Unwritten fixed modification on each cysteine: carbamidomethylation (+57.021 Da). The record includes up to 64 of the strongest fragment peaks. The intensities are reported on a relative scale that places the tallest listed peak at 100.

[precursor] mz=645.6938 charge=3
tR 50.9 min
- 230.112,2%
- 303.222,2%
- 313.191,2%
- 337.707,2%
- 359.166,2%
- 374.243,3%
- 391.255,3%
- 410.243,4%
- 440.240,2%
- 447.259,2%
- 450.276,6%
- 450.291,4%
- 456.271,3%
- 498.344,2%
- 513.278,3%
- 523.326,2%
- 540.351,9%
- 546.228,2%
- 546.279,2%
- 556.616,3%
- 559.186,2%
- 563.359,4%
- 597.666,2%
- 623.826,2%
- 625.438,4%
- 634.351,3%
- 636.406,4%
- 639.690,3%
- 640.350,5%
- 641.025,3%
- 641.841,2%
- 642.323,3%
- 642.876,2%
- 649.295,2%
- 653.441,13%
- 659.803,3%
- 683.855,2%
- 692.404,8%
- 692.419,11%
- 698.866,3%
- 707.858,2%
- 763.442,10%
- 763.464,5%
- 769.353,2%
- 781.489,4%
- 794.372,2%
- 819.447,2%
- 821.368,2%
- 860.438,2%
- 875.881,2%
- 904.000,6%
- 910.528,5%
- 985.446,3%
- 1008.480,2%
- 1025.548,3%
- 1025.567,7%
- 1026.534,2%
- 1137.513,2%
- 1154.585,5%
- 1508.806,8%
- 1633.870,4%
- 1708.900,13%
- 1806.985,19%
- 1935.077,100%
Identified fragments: {"y3": 450.276, "y4": 563.359, "y5": 692.404, "y6": 763.442, "y8": 1025.548, "y9": 1154.585, "y12": 1508.806, "y15": 1806.985, "y15(2+)": 904.000, "b5": 540.351, "b6": 653.441, "b7": 781.489, "b7(2+)": 391.255, "b8": 910.528, "b9": 1025.567, "b9(2+)": 513.278, "y5-18(2+)": 337.707, "b4-17": 410.243, "b5-17": 523.326, "b6-17": 636.406, "b8-17(2+)": 447.259, "a6": 625.438, "precursor-18(3+)": 639.690, "precursor": 1935.077}
Match: KVAQIIQEDFAELFRK - high
Chemical formula: C89H143N23O25 | Theoretical neutral mass: 1934.0625 Da | Precursor error: -1.5 ppm | Share of listed intensity explained: 66% | Cleavages seen: 11 of 15 | From protein: Ribosome-binding factor A (rbfA, A0A3M7TGP9) | Observed mass: 1934.060 Da

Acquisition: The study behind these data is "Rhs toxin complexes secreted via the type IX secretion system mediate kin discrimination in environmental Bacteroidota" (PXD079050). The specimen is from Chryseobacterium nematophagum. Sample conditions: material: culture supernatant (secreted proteins); genotype: wild type; time: overnight culture; extract: TCA precipitation. Proteolysis: trypsin. The data come from timsTOF HT.